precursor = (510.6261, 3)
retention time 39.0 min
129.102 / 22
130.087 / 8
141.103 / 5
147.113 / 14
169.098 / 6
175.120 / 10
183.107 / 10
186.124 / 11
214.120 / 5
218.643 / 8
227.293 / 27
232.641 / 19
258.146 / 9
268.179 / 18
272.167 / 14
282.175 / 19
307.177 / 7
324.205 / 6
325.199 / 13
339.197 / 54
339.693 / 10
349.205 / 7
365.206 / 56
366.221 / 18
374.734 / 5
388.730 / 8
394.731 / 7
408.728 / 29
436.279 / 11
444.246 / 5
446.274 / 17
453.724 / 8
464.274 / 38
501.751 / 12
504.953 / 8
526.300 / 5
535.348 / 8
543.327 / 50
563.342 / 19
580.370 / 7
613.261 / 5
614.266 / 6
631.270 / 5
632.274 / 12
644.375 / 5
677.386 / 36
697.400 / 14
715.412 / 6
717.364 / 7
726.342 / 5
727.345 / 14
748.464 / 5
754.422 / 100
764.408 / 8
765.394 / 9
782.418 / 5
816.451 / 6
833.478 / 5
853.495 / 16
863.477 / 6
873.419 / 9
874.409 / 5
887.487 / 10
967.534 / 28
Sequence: RAHVVNVGAT(-h2o)PGLTR
Estimated probability: 80%
Measured neutral mass: 1528.856 Da
Matched peaks:
129.102 / 22 none
130.087 / 8 none
141.103 / 5 none
147.113 / 14 none
169.098 / 6 none
175.120 / 10 y1
183.107 / 10 b3 2+
186.124 / 11 y3-H2O 2+
214.120 / 5 int VN
218.643 / 8 none
227.293 / 27 none
232.641 / 19 b4 2+
258.146 / 9 none
268.179 / 18 none
272.167 / 14 y5 2+
282.175 / 19 b5 2+
307.177 / 7 none
324.205 / 6 none
325.199 / 13 none
339.197 / 54 b6 2+
339.693 / 10 none
349.205 / 7 y7 2+
365.206 / 56 b3
366.221 / 18 none
374.734 / 5 none
388.730 / 8 b7 2+
394.731 / 7 none
408.728 / 29 b8-NH3 2+
436.279 / 11 a4
444.246 / 5 b9-NH3 2+
446.274 / 17 y4
453.724 / 8 none
464.274 / 38 b4
501.751 / 12 none
504.953 / 8 precursor-NH3 3+
526.300 / 5 y5-NH3
535.348 / 8 a5
543.327 / 50 y5
563.342 / 19 b5
580.370 / 7 none
613.261 / 5 none
614.266 / 6 none
631.270 / 5 none
632.274 / 12 none
644.375 / 5 none
677.386 / 36 b6
697.400 / 14 y7
715.412 / 6 none
717.364 / 7 none
726.342 / 5 none
727.345 / 14 none
748.464 / 5 none
754.422 / 100 y8
764.408 / 8 none
765.394 / 9 none
782.418 / 5 none
816.451 / 6 b8-NH3
833.478 / 5 b8
853.495 / 16 y9
863.477 / 6 none
873.419 / 9 none
874.409 / 5 none
887.487 / 10 b9-NH3
967.534 / 28 y10

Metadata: Sample source (organism): Arabidopsis thaliana. Sample conditions: strain: Col-0; material: seedlings, 7-day-old; extract: streptavidin pull-down of biotinylated proteins, on-bead trypsin digest. The sample was digested using trypsin. These are HCD spectra acquired on Orbitrap Exploris 480.